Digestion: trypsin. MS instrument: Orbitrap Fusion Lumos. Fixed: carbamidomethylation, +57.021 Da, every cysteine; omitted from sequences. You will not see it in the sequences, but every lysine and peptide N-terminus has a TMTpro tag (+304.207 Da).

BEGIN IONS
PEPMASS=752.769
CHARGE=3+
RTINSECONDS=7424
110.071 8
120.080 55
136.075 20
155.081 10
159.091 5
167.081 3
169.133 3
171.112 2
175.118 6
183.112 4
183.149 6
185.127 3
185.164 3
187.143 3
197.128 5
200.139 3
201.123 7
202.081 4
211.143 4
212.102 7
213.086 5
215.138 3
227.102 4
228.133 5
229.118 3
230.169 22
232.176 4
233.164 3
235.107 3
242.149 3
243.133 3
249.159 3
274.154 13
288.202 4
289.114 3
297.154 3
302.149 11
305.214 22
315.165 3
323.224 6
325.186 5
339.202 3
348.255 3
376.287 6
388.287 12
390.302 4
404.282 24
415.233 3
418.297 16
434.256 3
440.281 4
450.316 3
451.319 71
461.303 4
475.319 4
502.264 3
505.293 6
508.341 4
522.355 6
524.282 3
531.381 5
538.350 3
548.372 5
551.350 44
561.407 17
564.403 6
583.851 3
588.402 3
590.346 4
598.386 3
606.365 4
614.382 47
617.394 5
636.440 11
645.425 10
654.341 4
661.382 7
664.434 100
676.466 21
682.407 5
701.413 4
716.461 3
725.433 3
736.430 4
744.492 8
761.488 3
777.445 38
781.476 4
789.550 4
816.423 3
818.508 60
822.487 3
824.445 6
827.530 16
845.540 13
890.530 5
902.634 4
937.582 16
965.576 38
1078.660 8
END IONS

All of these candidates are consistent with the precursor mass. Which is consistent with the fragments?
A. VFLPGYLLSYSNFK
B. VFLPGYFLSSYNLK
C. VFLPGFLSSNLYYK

Selected: C, VFLPGFLSSNLYYK. A count of matched b and y ions gives 7 for A, 7 for B and 11 for C.

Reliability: very high, 99%
Interpreted peaks: 451.319 (y1), 614.382 (y2), 777.445 (y3), 890.530 (y4), 404.282 (b1), 551.350 (b2), 664.434 (b3), 761.488 (b4), 818.508 (b5), 965.576 (b6), 1078.660 (b7), 376.287 (a1), 636.440 (a3), 937.582 (a6), 155.081 (internal PG), 183.112 (internal LS-H2O), 183.149 (internal LP-CO), 200.139 (internal NL-CO), 201.123 (internal LS), 202.081 (internal SN), 211.143 (internal LP), 228.133 (internal NL), 289.114 (internal SSN), 297.154 (internal SNL-H2O), 302.149 (internal PGF), 315.165 (internal SNL), 415.233 (internal FLPG), 502.264 (internal PGFLS), 120.080 (immonium F), 136.075 (immonium Y), 305.214 (intact tag)